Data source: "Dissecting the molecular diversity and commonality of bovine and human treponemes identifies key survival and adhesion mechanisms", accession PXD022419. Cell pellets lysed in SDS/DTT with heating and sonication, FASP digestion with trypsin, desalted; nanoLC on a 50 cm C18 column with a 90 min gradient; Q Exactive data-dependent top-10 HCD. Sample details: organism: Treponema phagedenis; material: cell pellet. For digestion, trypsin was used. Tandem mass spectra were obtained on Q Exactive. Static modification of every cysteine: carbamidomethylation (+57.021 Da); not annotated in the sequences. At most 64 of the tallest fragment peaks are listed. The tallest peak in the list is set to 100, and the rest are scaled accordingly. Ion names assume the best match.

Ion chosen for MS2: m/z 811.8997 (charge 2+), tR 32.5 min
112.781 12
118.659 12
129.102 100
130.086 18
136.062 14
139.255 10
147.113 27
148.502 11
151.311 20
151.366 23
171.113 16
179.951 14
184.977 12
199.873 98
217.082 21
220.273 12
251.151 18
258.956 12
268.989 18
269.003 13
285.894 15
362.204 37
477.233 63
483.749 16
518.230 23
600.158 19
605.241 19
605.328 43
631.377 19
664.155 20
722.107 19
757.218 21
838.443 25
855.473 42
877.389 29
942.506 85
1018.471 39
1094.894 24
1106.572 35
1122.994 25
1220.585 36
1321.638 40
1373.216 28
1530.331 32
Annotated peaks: y1 +K (147.11); y3 +TN (362.20); y4 +D (477.23); y5 +K (605.33); y7 +HL (855.47); y8 +S (942.51); y10 +DY (1220.59); y11 +T (1321.64); b2 +LG (171.11); b5 +MTD (518.23); b9 (1018.47); y1-18 (129.10); y1-17 (130.09); y7-17 (838.44); int. TD (217.08); int. HL (251.15)
Proposed sequence: LGMTDYSHLKDTNK
Certainty: 0.99
Close rivals: nothing close
PTMs: none | Calculated mass: 1621.7770 Da | Bonds covered: 10 of 13 | Protein match: DNA-directed RNA polymerase subunit alpha (rpoA, A0A0B7GX48) | Protein positions: 327-340 | Neutral mass: 1621.785 Da